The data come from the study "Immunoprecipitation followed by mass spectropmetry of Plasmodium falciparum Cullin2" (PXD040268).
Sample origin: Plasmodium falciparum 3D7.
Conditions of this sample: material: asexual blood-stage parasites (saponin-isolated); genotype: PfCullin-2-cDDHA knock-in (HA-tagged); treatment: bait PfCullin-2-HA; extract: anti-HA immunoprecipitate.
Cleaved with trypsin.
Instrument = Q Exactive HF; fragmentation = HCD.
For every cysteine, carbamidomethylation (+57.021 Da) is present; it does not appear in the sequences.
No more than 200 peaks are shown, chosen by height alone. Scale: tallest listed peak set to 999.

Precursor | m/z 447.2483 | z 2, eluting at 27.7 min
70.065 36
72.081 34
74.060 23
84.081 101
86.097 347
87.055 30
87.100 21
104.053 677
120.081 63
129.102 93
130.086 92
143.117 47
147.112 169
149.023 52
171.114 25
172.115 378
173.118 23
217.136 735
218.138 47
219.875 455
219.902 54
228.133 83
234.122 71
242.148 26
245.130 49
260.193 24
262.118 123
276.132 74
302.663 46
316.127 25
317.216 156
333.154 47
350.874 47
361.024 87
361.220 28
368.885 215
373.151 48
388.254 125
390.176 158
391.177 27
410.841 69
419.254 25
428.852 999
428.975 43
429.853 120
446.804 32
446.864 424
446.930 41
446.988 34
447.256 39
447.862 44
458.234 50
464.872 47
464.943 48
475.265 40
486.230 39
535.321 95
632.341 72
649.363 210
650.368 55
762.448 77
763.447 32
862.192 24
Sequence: MLNFAGIK
Estimated probability: 99%
PTMs: none; Monoisotopic mass: 892.4841 Da; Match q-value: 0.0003; Taxon: Plasmodium falciparum; Precursor neutral mass: 892.482 Da; Order not fixed by the main ion series: none
Matched peaks: imm K-NH3 = 84.081, imm L/I = 86.097, imm N = 87.055, imm L/I M+1 = 87.100, imm M = 104.053, imm F = 120.081, y1-H2O = 129.102, y1-NH3 = 130.086, internal GI-CO = 143.117, y1 = 147.112, internal GI = 171.114, a2 = 217.136, a2 M+1 = 218.138, internal LN = 228.133, internal NF-CO = 234.122, internal AGI = 242.148, b2 = 245.130, y2 = 260.193, internal NF = 262.118, internal FAG = 276.132, y3 = 317.216, internal NFA = 333.154, y4 = 388.254, internal NFAG = 390.176, internal NFAG M+1 = 391.177, y5 = 535.321, y6-NH3 = 632.341, y6 = 649.363, y6 M+1 = 650.368, y7 = 762.448, y7 M+1 = 763.447